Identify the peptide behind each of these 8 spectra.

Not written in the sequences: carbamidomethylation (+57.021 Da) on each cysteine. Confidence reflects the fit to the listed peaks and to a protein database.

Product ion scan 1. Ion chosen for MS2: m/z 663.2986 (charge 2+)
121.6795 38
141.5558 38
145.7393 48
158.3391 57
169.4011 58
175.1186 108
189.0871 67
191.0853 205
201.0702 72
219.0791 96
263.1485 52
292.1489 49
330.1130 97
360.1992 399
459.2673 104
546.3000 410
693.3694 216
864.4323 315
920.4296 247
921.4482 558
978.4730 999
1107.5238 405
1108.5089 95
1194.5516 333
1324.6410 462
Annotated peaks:
| m/z | ion |
|---|---|
| 175.1186 | y(1)+ +R |
| 360.1992 | y(3)+ +GQ |
| 459.2673 | y(4)+ +V |
| 546.3000 | y(5)+ +S |
| 693.3694 | y(6)+ +F |
| 864.4323 | y(8)+ +GN |
| 921.4482 | y(9)+ +G |
| 978.4730 | y(10)+ +G |
| 1107.5238 | y(11)+ +E |
| 1194.5516 | y(12)+ +S |
| 219.0791 | b(2)+ +MS |
| 201.0702 | b(2)-H2O+ |
| 330.1130 | b(3)-H2O+ |
| 191.0853 | a(2)+ |
Hits:
#1 MSEGGGNFSVGQR - 99%
Mods: none
Calculated mass: 1324.5830 Da
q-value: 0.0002

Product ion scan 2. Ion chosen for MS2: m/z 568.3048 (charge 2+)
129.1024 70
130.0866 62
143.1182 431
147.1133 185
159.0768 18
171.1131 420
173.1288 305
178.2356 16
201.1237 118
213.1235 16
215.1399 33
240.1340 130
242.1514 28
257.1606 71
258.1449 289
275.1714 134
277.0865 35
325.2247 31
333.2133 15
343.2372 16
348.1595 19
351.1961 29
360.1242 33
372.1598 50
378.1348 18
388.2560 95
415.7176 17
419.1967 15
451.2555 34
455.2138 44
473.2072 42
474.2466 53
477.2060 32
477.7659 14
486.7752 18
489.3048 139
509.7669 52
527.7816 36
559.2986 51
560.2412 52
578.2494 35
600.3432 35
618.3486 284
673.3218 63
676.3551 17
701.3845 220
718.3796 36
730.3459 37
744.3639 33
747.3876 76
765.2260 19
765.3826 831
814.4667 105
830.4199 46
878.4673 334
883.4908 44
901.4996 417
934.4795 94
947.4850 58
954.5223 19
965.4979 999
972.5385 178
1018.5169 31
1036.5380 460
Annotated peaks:
| m/z | ion |
|---|---|
| 147.1133 | y(1)+ +K |
| 275.1714 | y(2)+ +Q |
| 388.2560 | y(3)+ +I |
| 489.3048 | y(4)+ +T |
| 618.3486 | y(5)+ +E |
| 765.3826 | y(6)+ +M[+15.9949] |
| 878.4673 | y(7)+ +L |
| 965.4979 | y(8)+ +S |
| 1036.5380 | y(9)+ +A |
| 171.1131 | b(2)+ +VA |
| 258.1449 | b(3)+ +S |
| 129.1024 | y(1)-H2O+ |
| 130.0866 | y(1)-NH3+ |
| 257.1606 | y(2)-H2O+ |
| 701.3845 | y(6)-CH4SO+ |
| 814.4667 | y(7)-CH4SO+ |
| 901.4996 | y(8)-CH4SO+ |
| 947.4850 | y(8)-H2O+ |
| 474.2466 | y(8)-H2O++ |
| 972.5385 | y(9)-CH4SO+ |
| 1018.5169 | y(9)-H2O+ |
| 509.7669 | y(9)-H2O++ |
| 240.1340 | b(3)-H2O+ |
| 730.3459 | b(7)-H2O+ |
| 143.1182 | a(2)+ |
| 559.2986 | prec-H2O++ |
| 159.0768 | int(AS) |
| 173.1288 | int(SL-CO) |
| 201.1237 | int(SL) |
| 215.1399 | int(TI) |
| 242.1514 | int(IQ) |
| 277.0865 | int(M[+15.9949]E) |
| 348.1595 | int(SLM[+15.9949]) |
| 360.1242 | int(M[+15.9949]ET-H2O) |
| 378.1348 | int(M[+15.9949]ET) |
| 419.1967 | int(ASLM[+15.9949]) |
| 477.2060 | int(SLM[+15.9949]E) |
Hits:
#1 VASLM[+15.9949]ETIQK - 99%
Mods: oxidation on M5
Calculated mass: 1134.5955 Da
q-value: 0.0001
From protein: Sulfiredoxin (LOC113494613, A0A7E5VKN7)
Protein's organism: Trichoplusia ni

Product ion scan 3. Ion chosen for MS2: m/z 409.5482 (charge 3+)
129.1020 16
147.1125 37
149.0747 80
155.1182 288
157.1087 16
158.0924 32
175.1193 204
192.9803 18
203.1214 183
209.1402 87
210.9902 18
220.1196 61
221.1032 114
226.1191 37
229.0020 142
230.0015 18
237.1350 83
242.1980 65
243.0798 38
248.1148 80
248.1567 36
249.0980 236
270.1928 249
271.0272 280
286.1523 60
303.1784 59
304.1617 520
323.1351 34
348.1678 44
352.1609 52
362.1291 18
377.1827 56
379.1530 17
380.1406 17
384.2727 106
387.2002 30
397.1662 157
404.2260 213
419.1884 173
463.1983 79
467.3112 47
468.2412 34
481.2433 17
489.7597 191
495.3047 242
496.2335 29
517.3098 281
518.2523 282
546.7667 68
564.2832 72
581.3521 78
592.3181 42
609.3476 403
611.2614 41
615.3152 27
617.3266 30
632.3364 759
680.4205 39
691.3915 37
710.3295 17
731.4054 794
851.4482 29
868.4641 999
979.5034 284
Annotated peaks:
| m/z | ion |
|---|---|
| 175.1193 | y(1)+ +R |
| 303.1784 | y(2)+ +Q |
| 404.2260 | y(3)+ +T |
| 517.3098 | y(4)+ +I |
| 632.3364 | y(5)+ +D |
| 731.4054 | y(6)+ +V |
| 868.4641 | y(7)+ +H |
| 564.2832 | y(9)++ +MQ |
| 496.2335 | b(4)+ |
| 710.3295 | b(6)+ +VD |
| 157.1087 | y(1)-H2O+ |
| 158.0924 | y(1)-NH3+ |
| 286.1523 | y(2)-NH3+ |
| 387.2002 | y(3)-NH3+ |
| 615.3152 | y(5)-NH3+ |
| 979.5034 | y(8)-NH3+ |
| 489.7597 | y(8)-H2O++ |
| 518.2523 | b(9)-NH3++ |
| 203.1214 | a(2)+ |
| 468.2412 | a(4)+ |
| 209.1402 | int(HV-CO) |
| 237.1350 | int(HV) |
| 352.1609 | int(HVD) |
| 397.1662 | int(MQH) |
Hits:
#1 VMQHVDITQR - 99%
Mods: none
Calculated mass: 1225.6237 Da
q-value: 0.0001
From protein: Prefoldin subunit 1 (LOC113495979, A0A7E5VR98)
Protein's organism: Trichoplusia ni

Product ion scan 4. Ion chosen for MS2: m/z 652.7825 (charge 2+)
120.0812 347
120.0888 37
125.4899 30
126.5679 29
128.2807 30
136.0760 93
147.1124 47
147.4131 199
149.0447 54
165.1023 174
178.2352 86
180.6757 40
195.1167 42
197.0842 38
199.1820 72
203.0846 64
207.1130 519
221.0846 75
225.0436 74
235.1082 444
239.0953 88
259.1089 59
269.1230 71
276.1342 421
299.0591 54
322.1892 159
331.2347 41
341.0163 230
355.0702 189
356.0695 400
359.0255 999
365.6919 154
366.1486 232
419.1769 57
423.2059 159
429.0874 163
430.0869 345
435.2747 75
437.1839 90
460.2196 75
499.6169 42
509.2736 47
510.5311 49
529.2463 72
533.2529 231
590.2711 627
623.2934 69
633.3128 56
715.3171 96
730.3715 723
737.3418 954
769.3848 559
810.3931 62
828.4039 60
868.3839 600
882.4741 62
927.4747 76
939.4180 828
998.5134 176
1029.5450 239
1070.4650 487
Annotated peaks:
| m/z | ion |
|---|---|
| 533.2529 | y(4)+ |
| 590.2711 | y(5)+ +G |
| 737.3418 | y(6)+ +F |
| 868.3839 | y(7)+ +M |
| 939.4180 | y(8)+ +A |
| 1070.4650 | y(9)+ +M |
| 235.1082 | b(2)+ +SF |
| 366.1486 | b(3)+ +M |
| 437.1839 | b(4)+ +A |
| 419.1769 | b(4)-H2O+ |
| 207.1130 | a(2)+ |
| 203.0846 | int(MA) |
| 120.0812 | imm(F) |
Hits:
#1 SFMAMFGPCTR - 99%
Mods: only the fixed ones
Calculated mass: 1303.5512 Da
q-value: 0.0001

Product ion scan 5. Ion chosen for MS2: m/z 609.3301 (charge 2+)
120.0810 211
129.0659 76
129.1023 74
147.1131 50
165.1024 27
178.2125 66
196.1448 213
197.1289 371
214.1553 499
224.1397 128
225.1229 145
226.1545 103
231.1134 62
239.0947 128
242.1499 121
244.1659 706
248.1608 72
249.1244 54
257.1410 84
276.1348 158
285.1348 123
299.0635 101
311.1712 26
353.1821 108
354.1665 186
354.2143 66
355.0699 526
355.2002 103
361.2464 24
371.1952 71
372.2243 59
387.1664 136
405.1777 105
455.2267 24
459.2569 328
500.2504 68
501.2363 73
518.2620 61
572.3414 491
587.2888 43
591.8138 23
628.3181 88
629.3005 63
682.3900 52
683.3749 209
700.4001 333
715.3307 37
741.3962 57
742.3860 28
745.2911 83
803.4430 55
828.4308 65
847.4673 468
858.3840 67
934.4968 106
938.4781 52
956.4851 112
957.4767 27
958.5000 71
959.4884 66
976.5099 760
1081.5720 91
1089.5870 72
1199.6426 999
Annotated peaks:
| m/z | ion |
|---|---|
| 147.1131 | y(1)+ +K |
| 244.1659 | y(2)+ +P |
| 372.2243 | y(3)+ +Q |
| 459.2569 | y(4)+ +S |
| 572.3414 | y(5)+ +L |
| 700.4001 | y(6)+ +Q |
| 847.4673 | y(7)+ +F |
| 976.5099 | y(8)+ +E |
| 1089.5870 | y(9)+ +I |
| 242.1499 | b(2)+ +QI |
| 371.1952 | b(3)+ +E |
| 518.2620 | b(4)+ +F |
| 129.1023 | y(1)-H2O+ |
| 226.1545 | y(2)-H2O+ |
| 354.2143 | y(3)-H2O+ |
| 355.2002 | y(3)-NH3+ |
| 682.3900 | y(6)-H2O+ |
| 683.3749 | y(6)-NH3+ |
| 958.5000 | y(8)-H2O+ |
| 959.4884 | y(8)-NH3+ |
| 224.1397 | b(2)-H2O+ |
| 225.1229 | b(2)-NH3+ |
| 353.1821 | b(3)-H2O+ |
| 354.1665 | b(3)-NH3+ |
| 500.2504 | b(4)-H2O+ |
| 501.2363 | b(4)-NH3+ |
| 741.3962 | b(6)-H2O+ |
| 828.4308 | b(7)-H2O+ |
| 956.4851 | b(8)-H2O+ |
| 957.4767 | b(8)-NH3+ |
| 214.1553 | a(2)+ |
| 276.1348 | int(FQ) |
| 387.1664 | int(EFQ-H2O) |
| 405.1777 | int(EFQ) |
| 120.0810 | imm(F) |
Hits:
#1 QIEFQLSQPK - 99%
Mods: none
Calculated mass: 1216.6452 Da
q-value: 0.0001

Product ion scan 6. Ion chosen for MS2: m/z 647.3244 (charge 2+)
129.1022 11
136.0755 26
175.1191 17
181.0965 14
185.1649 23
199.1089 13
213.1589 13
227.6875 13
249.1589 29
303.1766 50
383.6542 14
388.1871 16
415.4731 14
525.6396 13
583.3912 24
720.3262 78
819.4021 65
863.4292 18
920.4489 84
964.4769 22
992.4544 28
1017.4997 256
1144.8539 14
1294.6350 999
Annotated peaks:
| m/z | ion |
|---|---|
| 175.1191 | y(1)+ +R |
| 720.3262 | y(6)+ |
| 819.4021 | y(7)+ +V |
| 920.4489 | y(8)+ +T |
| 1017.4997 | y(9)+ +P |
| 249.1589 | a(2)+ |
| 136.0755 | imm(Y) |
Hits:
#1 LYPTVSNENTR - 99%
Mods: none
Calculated mass: 1292.6361 Da
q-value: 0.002
From protein: E3 ubiquitin-protein ligase TRAIP-like (LOC113499217, A0A7E5W432)
Protein's organism: Trichoplusia ni

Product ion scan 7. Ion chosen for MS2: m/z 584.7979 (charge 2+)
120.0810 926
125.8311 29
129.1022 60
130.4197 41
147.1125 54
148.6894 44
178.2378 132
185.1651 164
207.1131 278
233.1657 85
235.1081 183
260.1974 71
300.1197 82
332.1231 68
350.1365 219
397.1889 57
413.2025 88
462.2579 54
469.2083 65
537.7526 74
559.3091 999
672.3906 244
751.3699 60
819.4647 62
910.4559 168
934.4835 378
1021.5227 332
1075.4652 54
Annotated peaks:
| m/z | ion |
|---|---|
| 147.1125 | y(1)+ +K |
| 260.1974 | y(2)+ +L |
| 462.2579 | y(4)+ +SD |
| 559.3091 | y(5)+ +P |
| 672.3906 | y(6)+ +L |
| 819.4647 | y(7)+ +F |
| 934.4835 | y(8)+ +D |
| 1021.5227 | y(9)+ +S |
| 235.1081 | b(2)+ +FS |
| 350.1365 | b(3)+ +D |
| 129.1022 | y(1)-H2O+ |
| 332.1231 | b(3)-H2O+ |
| 207.1131 | a(2)+ |
| 300.1197 | int(PSD) |
| 413.2025 | int(LPSD) |
| 120.0810 | imm(F) |
Hits:
#1 FSDFLPSDLK - 99%
Mods: none
Calculated mass: 1167.5812 Da
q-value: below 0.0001
From protein: Esterase E4-like (LOC113492816, A0A7E5VDB9)
Protein's organism: Trichoplusia ni

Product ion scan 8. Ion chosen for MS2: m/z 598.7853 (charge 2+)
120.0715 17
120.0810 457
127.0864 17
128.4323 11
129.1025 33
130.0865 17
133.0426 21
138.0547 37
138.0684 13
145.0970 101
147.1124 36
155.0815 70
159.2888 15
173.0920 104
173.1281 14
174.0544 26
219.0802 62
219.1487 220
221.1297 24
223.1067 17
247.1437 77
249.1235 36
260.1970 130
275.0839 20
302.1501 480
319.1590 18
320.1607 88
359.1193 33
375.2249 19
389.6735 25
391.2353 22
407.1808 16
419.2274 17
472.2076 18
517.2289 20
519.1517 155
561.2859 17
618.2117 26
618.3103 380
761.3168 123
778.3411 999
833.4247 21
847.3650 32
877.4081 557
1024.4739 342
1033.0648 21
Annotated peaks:
| m/z | ion |
|---|---|
| 147.1124 | y(1)+ +K |
| 260.1970 | y(2)+ +L |
| 375.2249 | y(3)+ +D |
| 561.2859 | y(5)+ +GE |
| 618.3103 | y(6)+ +G |
| 778.3411 | y(7)+ +C |
| 389.6735 | y(7)++ |
| 877.4081 | y(8)+ +V |
| 1024.4739 | y(9)+ +F |
| 173.0920 | b(2)+ +AT |
| 320.1607 | b(3)+ +F |
| 419.2274 | b(4)+ +V |
| 129.1025 | y(1)-H2O+ |
| 130.0865 | y(1)-NH3+ |
| 761.3168 | y(7)-NH3+ |
| 155.0815 | b(2)-H2O+ |
| 302.1501 | b(3)-H2O+ |
| 145.0970 | a(2)+ |
| 391.2353 | a(4)+ |
| 219.1487 | int(FV-CO) |
| 221.1297 | int(TF-CO) |
| 247.1437 | int(FV) |
| 249.1235 | int(TF) |
| 359.1193 | int(GGED) |
| 120.0810 | imm(F) |
| 133.0426 | imm(C(cam)) |
Hits:
#1 ATFVCGGEDLK - 99%
Mods: only the fixed ones
Calculated mass: 1195.5543 Da
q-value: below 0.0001

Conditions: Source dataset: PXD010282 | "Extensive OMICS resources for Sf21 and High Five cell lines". Organisms in this study: Spodoptera frugiperda and Trichoplusia ni. Protein digestion was performed with trypsin. The software merged each recognised isotope cluster into one peak at charge 1.